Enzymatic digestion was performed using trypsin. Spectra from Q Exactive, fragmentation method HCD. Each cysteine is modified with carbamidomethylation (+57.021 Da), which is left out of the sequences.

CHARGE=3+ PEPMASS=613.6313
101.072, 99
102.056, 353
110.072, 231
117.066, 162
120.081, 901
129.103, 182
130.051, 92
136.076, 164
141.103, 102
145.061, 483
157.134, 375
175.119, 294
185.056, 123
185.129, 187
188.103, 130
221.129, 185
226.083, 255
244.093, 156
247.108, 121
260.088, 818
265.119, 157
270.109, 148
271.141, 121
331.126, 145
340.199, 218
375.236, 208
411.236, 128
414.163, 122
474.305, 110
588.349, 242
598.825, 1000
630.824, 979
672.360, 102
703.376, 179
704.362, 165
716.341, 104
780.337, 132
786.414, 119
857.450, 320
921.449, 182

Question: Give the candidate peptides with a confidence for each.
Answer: SGDATFPK[GG]AM[Oxidation]DNVTVR, firm

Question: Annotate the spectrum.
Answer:
117.066: a2
120.081: imm F
145.061: b2
175.119: y1
244.093: internal GDA
260.088: b3
331.126: b4
340.199: internal PK[GG]
375.236: y3
411.236: internal PK[GG]A
414.163: b5-H2O
474.305: y4
588.349: y5
598.825: y10-CH4SO++
630.824: y10++
672.360: y11-CH4SO++
703.376: y6
704.362: y11++
786.414: y7-CH4SO
857.450: y8-CH4SO
921.449: y8

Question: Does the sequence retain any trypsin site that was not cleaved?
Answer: None present.

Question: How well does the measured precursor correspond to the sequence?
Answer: Theory gives m/z 613.6282; the error is then +5.0 ppm.